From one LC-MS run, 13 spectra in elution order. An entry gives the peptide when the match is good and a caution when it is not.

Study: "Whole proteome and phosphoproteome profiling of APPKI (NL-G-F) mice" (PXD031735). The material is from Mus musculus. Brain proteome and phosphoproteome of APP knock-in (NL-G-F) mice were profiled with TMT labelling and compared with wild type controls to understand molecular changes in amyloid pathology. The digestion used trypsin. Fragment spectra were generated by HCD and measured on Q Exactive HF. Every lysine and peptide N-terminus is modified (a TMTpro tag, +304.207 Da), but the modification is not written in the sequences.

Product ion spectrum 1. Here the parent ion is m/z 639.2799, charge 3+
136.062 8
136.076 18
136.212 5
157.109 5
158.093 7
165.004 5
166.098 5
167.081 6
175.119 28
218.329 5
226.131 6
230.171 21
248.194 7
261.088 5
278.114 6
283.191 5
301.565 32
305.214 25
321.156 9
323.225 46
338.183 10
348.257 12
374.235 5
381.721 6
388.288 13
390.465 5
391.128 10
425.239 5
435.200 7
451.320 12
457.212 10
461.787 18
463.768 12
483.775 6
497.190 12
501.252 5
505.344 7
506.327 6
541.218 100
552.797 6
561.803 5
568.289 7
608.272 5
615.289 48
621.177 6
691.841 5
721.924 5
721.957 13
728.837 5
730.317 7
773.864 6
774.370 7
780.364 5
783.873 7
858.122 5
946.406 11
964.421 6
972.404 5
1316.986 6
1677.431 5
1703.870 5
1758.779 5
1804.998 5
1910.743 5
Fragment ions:
immonium Y 136.076
y(1)-18 157.109
y(1)-17 158.093
y(1) 175.119
cleaved tag 305.214
y(2)-17 321.156
y(2) 338.183
y(3)-17 435.200
y(4) 615.289
y(5) 730.317
y(7)-18 946.406
y(7) 964.421
Top hit: S[Phospho]RS[Phospho]RSFDYNYR at M+1
Confidence in the match: 65%
Competing matches: S[Phospho]RSRS[Phospho]FDYNYR at M+1 (confidence 15%)
Too few site-determining ions to place the modification firmly.

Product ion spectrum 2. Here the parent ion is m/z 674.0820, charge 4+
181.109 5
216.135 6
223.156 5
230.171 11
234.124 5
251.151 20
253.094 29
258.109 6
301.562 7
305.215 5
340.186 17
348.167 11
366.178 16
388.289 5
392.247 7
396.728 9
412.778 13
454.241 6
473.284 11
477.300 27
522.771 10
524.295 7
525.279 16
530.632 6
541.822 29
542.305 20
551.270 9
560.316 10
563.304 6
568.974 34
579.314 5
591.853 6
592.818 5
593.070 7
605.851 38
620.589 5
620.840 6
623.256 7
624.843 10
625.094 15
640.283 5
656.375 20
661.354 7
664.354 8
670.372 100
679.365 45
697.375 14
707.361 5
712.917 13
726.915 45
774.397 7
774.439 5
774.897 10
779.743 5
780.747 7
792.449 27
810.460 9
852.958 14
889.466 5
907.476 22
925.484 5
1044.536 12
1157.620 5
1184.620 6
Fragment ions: nothing assigned
Top hit: unidentified

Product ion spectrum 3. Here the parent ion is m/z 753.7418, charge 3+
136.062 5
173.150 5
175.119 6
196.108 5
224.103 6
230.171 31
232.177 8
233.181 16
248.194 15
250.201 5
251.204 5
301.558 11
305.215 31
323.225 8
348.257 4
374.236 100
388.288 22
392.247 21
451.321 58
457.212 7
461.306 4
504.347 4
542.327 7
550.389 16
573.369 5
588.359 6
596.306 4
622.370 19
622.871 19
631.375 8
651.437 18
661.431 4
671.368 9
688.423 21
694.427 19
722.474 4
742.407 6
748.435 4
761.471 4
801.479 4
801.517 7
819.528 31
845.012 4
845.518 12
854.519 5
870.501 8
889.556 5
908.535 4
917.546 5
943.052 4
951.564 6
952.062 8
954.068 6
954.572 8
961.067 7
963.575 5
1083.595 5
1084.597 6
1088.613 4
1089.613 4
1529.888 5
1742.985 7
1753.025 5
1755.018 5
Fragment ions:
cleaved tag 305.215
y(1) 451.321
b(3)-98 542.327
y(2) 550.389
y(3) 651.437
b(4)-98 671.368
y(4) 722.474
b(5)-98 742.407
internal-PAEAK 801.479
y(5)-18 801.517
y(5) 819.528
y(11)-98^2 845.012
y(11)-98^2+i 845.518
Top hit: S[Phospho]PAEAKS[Phospho]PATVK at M+1
Confidence in the match: 99%
Chemical formula: C75[13C]21H165N17[15N]6O33P2
Explained intensity: 29%
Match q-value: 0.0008
Protein: Neurofilament heavy polypeptide (Nefh, P19246)

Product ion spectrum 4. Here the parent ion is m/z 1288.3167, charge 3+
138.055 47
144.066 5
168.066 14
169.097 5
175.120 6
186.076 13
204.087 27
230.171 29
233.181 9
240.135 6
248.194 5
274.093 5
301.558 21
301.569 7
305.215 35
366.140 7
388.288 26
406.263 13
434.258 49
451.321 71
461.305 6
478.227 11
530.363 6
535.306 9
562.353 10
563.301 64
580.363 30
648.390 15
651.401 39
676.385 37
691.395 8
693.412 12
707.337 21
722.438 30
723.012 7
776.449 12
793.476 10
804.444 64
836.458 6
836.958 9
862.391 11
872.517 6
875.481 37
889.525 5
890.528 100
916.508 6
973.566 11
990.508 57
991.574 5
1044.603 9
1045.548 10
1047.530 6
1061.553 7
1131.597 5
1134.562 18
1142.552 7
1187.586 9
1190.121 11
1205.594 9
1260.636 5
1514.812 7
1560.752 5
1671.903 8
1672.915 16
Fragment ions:
internal-AP 169.097
internal-APA 240.135
cleaved tag 305.215
a(1) 406.263
b(1) 434.258
y(1) 451.321
a(2) 535.306
y(2)-18 562.353
b(2) 563.301
y(2) 580.363
a(3) 648.390
y(3) 651.401
b(3) 676.385
internal-KEE 691.395
y(4) 722.438
y(5)-17 776.449
y(5) 793.476
b(4) 804.444
y(6)-18 872.517
b(5) 875.481
y(6) 890.528
internal-PAADKE 916.508
y(7)-18 973.566
b(6) 990.508
y(7) 991.574
y(8)-18 1044.603
b(7) 1047.530
b(8) 1134.562
b(9)-18 1187.586
b(9) 1205.594
y(14)-98 1514.812
Top hit: EELQAN[Deamidated]GSAPAADKEEPAS[Phospho]GSAATPAAAEK at M+1
Confidence in the match: 90%
Chemical formula: C142[13C]21H265N36[15N]6O62P
Explained intensity: 67%
Protein: Myristoylated alanine-rich C-kinase substrate (Marcks, P26645)

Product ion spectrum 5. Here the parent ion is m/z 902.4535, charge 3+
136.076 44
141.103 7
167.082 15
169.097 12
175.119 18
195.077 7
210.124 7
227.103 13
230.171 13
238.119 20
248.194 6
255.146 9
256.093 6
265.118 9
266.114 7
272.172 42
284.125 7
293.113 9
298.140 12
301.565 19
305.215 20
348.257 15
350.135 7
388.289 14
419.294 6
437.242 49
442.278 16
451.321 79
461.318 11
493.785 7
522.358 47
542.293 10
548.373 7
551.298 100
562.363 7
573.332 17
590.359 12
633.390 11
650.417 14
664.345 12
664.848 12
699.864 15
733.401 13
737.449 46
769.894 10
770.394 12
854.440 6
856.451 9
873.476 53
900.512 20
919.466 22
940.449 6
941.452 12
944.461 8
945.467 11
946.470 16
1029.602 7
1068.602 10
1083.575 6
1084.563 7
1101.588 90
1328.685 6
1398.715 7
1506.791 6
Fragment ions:
immonium Y 136.076
internal-PA-28 141.103
internal-PA 169.097
internal-EP 227.103
internal-PAD 284.125
internal-EPA 298.140
cleaved tag 305.215
b(5)^2 437.242
y(1) 451.321
b(1) 461.318
b(6)^2 493.785
y(2) 522.358
b(7)-18^2 542.293
b(7)^2 551.298
a(2) 562.363
b(2)-17 573.332
b(2) 590.359
y(3)-17 633.390
y(3) 650.417
b(9)^2 664.345
b(9)^2+i 664.848
b(10)^2 699.864
y(4) 737.449
b(12)-98^2 769.894
b(12)-98^2+i 770.394
b(5)-17 856.451
b(5) 873.476
y(5) 900.512
y(7) 1068.602
b(7)-18 1083.575
b(7)-17 1084.563
b(7) 1101.588
b(10) 1398.715
Top hit: REPADLDPEAAS[Phospho]PAYSQAK at M+1
Confidence in the match: 99%
Chemical formula: C102[13C]14H185N26[15N]4O41P
Explained intensity: 68%
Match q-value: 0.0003
Protein: Isoform 6 of Unconventional myosin-XVIIIa (Myo18a, Q9JMH9-6)

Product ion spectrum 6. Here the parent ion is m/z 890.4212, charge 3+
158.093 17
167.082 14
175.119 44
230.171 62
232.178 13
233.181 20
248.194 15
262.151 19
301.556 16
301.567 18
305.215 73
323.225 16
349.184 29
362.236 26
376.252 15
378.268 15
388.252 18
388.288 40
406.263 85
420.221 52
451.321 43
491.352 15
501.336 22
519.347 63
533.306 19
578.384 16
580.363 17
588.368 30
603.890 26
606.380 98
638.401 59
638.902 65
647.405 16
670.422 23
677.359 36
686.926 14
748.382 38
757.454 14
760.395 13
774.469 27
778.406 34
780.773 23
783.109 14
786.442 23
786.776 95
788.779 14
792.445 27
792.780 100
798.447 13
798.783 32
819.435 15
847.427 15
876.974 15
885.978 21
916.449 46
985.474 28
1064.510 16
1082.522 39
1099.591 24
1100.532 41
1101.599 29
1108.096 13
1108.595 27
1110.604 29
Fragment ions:
y(1)-17 158.093
y(1) 175.119
y(2) 262.151
cleaved tag 305.215
y(3) 349.184
a(1) 378.268
b(1) 406.263
y(4) 420.221
a(2) 491.352
b(2)-18 501.336
b(2) 519.347
y(5) 533.306
a(3) 578.384
b(3)-18 588.368
b(6)^2 603.890
b(3) 606.380
b(7)-98^2 638.401
b(7)-98^2+i 638.902
y(7) 677.359
b(8)-98^2 686.926
y(8)-18 760.395
b(5) 774.469
y(8) 778.406
y(9)-98 847.427
Top hit: TLSPAKS[Phospho]PSS[Phospho]S[Phospho]TGSIASSR
Confidence in the match: 45%
Competing matches: TLSPAKS[Phospho]PS[Phospho]SS[Phospho]TGSIASSR (confidence 25%); TLSPAKS[Phospho]PSS[Phospho]ST[Phospho]GSIASSR (confidence 10%); TLSPAKS[Phospho]PS[Phospho]SST[Phospho]GSIASSR (confidence 5%)
Too few site-determining ions to place the modification firmly.
Protein: Disintegrin and metalloproteinase domain-containing protein 22 (Adam22, Q9R1V6)

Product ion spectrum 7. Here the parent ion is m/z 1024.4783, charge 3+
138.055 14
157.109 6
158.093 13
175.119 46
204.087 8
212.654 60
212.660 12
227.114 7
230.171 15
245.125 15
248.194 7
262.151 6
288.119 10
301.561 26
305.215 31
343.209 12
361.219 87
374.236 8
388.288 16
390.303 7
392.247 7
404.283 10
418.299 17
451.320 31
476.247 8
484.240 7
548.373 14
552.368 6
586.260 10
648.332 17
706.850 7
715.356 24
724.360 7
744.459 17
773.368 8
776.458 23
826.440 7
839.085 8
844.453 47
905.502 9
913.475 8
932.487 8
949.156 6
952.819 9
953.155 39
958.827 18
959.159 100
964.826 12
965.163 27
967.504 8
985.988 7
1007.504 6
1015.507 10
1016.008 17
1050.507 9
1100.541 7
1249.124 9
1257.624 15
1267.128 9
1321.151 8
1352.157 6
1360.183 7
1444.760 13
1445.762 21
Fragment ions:
y(1)-18 157.109
y(1)-17 158.093
y(1) 175.119
y(2)-17 245.125
y(2) 262.151
internal-TAD 288.119
cleaved tag 305.215
y(3)-18 343.209
y(3) 361.219
a(1) 390.303
b(1) 418.299
y(4) 476.247
internal-PVTAD 484.240
y(6) 648.332
y(14)-98^2 715.356
b(4) 776.458
y(8)-18 826.440
y(8) 844.453
b(5) 905.502
y(9)-98 913.475
b(10)-98 1444.760
b(10)-98+i 1445.762
Top hit: ISRDELS[Phospho]LEDSSRGES[Phospho]PVTADVSR at M+2
Confidence in the match: 85%
Chemical formula: C113[13C]7H204N34[15N]2O53P2
Explained intensity: 41%
Protein: Stromal interaction molecule 2 (Stim2, P83093)

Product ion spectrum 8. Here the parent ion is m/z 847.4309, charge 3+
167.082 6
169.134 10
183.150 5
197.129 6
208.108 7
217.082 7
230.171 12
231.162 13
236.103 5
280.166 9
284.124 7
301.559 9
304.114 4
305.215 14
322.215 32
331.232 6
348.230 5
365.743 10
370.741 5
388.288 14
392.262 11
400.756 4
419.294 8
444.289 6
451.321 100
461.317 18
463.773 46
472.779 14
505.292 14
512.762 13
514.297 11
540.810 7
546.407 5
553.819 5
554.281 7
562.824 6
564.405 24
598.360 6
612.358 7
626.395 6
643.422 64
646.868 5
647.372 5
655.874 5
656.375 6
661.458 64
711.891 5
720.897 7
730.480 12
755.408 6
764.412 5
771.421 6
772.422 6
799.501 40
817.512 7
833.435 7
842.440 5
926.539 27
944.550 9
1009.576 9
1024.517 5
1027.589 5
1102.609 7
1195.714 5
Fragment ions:
internal-PV-28 169.134
internal-PV 197.129
internal-DT 217.082
b(1)^2 231.162
internal-PAD 284.124
internal-SES 304.114
cleaved tag 305.215
b(3)-98^2 322.215
y(3)^2 331.232
y(4)-98^2 365.743
b(4)-98^2 370.741
y(1) 451.321
b(1) 461.317
b(6)-98^2 463.773
b(6)^2 512.762
b(7)-98^2 514.297
a(2) 546.407
b(7)-18^2 554.281
b(8)-98^2 562.824
y(2) 564.405
b(9)-98^2 612.358
b(3)-98 643.422
b(10)-98^2 655.874
b(10)-98^2+i 656.375
y(3) 661.458
y(4)-98 730.480
y(5)-98 817.512
b(6)-98 926.539
b(6) 1024.517
b(7)-98 1027.589
Top hit: RIS[Phospho]PADTPVSESSS[Phospho]PLK at M+1
Confidence in the match: 80%

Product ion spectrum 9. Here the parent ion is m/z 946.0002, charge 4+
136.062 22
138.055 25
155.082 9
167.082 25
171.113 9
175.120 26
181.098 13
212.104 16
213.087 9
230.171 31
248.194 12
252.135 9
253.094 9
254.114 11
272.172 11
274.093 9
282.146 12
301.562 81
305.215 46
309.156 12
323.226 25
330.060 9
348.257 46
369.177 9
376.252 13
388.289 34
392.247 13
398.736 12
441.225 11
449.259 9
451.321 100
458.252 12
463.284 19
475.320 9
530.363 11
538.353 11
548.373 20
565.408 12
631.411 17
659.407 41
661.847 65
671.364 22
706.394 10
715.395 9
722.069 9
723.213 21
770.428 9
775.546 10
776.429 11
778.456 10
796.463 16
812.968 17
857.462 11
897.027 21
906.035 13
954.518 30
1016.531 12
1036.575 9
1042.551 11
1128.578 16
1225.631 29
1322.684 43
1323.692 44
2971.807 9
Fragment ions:
y(1) 175.120
internal-PPS 282.146
cleaved tag 305.215
internal-PNP 309.156
internal-PPSS 369.177
b(5)^2 398.736
y(3)-17 441.225
b(6)^2 449.259
y(3) 458.252
b(2) 463.284
a(4) 631.411
b(4) 659.407
y(13)^2 661.847
y(6) 671.364
y(7) 770.428
b(9)^2 778.456
b(5) 796.463
b(10)-98^2 812.968
y(8) 857.462
y(9) 954.518
b(14)-17^2 1016.531
y(11) 1128.578
y(12) 1225.631
y(13) 1322.684
y(13)+i 1323.692
Top hit: GTPVHTPKES[Phospho]PAGTPNPTPPSSPSVGGVPWR at M+1
Confidence in the match: 75%
Competing matches: GTPVHT[Phospho]PKESPAGTPNPTPPSSPSVGGVPWR at M+1 (confidence 10%)
Too few site-determining ions to place the modification firmly.
Protein: Serine/threonine-protein kinase BRSK2 (Brsk2, Q69Z98)

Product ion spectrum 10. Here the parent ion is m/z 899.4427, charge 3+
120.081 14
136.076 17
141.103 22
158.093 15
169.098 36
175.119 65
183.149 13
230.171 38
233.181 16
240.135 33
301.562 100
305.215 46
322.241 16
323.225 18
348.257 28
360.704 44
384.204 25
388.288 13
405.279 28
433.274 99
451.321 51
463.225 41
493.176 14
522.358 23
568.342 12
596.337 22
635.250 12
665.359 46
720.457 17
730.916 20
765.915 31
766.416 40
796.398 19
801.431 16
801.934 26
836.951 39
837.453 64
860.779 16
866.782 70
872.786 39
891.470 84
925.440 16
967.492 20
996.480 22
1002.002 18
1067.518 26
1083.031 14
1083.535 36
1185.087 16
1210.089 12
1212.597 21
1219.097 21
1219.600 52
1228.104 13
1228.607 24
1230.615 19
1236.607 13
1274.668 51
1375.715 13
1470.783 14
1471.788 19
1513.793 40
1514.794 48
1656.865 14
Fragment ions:
immonium F 120.081
immonium Y 136.076
y(1)-17 158.093
y(1) 175.119
internal-AAP 240.135
cleaved tag 305.215
a(1) 405.279
b(1) 433.274
a(2) 568.342
b(2) 596.337
b(3)-98 665.359
y(14)^2 765.915
y(14)^2+i 766.416
b(4)-98 796.398
y(15)^2 801.431
y(15)^2+i 801.934
y(16)^2 836.951
y(16)^2+i 837.453
y(8) 891.470
b(5)-98 925.440
b(6)-98 996.480
b(7)-98 1067.518
y(20)-98^2 1083.031
y(20)-98^2+i 1083.535
y(11)-17 1274.668
y(14)-17 1513.793
y(14)-17+i 1514.794
Top hit: QYS[Phospho]MEAAPAAPFRPSQGFLSR at M+1
Confidence in the match: 90%
Chemical formula: C111[13C]7H181N30[15N]2O36PS
Explained intensity: 50%
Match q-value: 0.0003
Protein: Ras/Rap GTPase-activating protein SynGAP (Syngap1, F6SEU4)

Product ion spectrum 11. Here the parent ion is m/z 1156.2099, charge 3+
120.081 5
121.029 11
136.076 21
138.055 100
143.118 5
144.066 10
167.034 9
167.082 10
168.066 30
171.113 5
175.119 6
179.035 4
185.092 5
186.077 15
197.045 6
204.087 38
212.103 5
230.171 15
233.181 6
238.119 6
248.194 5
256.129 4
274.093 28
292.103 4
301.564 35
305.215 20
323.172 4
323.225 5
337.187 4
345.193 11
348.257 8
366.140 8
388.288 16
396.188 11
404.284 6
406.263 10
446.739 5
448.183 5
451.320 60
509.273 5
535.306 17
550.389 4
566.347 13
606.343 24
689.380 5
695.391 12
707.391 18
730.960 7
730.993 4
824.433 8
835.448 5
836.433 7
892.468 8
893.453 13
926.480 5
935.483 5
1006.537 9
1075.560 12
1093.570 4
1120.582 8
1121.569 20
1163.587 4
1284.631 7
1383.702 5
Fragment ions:
immonium Y 136.076
cleaved tag 305.215
b(1) 406.263
y(1) 451.320
b(2) 535.306
y(2) 566.347
b(3) 606.343
b(4)-18 689.380
y(3) 695.391
b(4) 707.391
y(4) 824.433
b(5) 836.433
b(6) 893.453
b(7) 1006.537
y(7)-18 1093.570
b(8) 1121.569
Top hit: TEATQ[Deamidated]GLDY[Phospho]VPS[Phospho]AGTISPTSSLEEDK at M+1
Confidence in the match: 30%
Competing matches: TEATQGLDYVPSAGTIS[Phospho]PTSS[Phospho]LEEDK at M+2 (confidence 20%); TEATQGLDY[Phospho]VPSAGTISPTSS[Phospho]LEEDK at M+2 (confidence 10%)

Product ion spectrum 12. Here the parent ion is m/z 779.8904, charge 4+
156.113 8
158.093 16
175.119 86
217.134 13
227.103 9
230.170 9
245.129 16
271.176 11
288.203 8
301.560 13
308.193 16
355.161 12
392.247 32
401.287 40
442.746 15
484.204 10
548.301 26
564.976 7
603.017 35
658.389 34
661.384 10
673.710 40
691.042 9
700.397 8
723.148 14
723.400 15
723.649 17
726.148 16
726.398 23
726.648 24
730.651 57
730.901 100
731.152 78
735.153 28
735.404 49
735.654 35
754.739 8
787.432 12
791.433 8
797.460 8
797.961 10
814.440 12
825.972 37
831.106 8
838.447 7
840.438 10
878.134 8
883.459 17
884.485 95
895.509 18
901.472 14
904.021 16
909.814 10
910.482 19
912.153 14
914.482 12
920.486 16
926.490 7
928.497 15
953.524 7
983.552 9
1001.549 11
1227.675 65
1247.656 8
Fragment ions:
y(1)-17 158.093
y(1) 175.119
internal-PF-28 217.134
internal-PE 227.103
internal-PF 245.129
y(2)-17 271.176
y(2) 288.203
internal-PEQ 355.161
b(1) 392.247
y(3) 401.287
y(7)^2 442.746
internal-PEQE 484.204
b(3)-98 548.301
y(15)^3 603.017
y(5) 658.389
b(4)-98 661.384
y(17)^3 673.710
y(6) 787.432
y(13)^2 797.460
y(13)^2+i 797.961
y(14)^2 825.972
y(7) 884.485
y(15)-17^2 895.509
y(15)^2 904.021
y(8) 983.552
y(17)-17^2 1001.549
y(10) 1227.675
Top hit: SS[Phospho]SLGNS[Phospho]PDRGPLRPFVPEQELLR at M+1
Confidence in the match: 50%
Competing matches: SSS[Phospho]LGNS[Phospho]PDRGPLRPFVPEQELLR at M+1 (confidence 45%)
Too few site-determining ions to place the modification firmly.
Protein: Alpha-tubulin N-acetyltransferase 1 (Atat1, Q8K341)

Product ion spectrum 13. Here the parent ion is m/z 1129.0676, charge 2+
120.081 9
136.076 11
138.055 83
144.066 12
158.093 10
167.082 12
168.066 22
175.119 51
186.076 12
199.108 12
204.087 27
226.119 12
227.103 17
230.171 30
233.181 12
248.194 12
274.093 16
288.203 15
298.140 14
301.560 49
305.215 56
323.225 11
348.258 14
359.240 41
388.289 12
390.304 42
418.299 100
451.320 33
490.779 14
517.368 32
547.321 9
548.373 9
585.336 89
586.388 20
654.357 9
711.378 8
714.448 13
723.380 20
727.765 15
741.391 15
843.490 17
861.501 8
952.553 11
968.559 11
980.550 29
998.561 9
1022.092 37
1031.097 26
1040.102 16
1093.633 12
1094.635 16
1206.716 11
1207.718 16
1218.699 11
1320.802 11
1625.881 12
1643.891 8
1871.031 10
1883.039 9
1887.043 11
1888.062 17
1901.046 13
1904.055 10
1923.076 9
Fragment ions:
y(1)-17 158.093
y(1) 175.119
y(2) 288.203
internal-PEA 298.140
cleaved tag 305.215
y(3) 359.240
a(1) 390.304
b(1) 418.299
b(2) 517.368
y(5) 585.336
b(3)-98 586.388
y(6)-98 654.357
b(4)-98 714.448
y(7)-98 741.391
b(5)-98 843.490
b(6)-98 980.550
b(7)-98 1093.633
b(7)-98+i 1094.635
b(8)-98 1206.716
b(8)-98+i 1207.718
Top hit: LVS[Phospho]QEHLLLSS[Phospho]PEALR at M+1
Confidence in the match: 85%
Chemical formula: C87[13C]7H161N23[15N]2O34P2
Explained intensity: 45%
Protein: Protein shisa-7 (Shisa7, Q8C3Q5)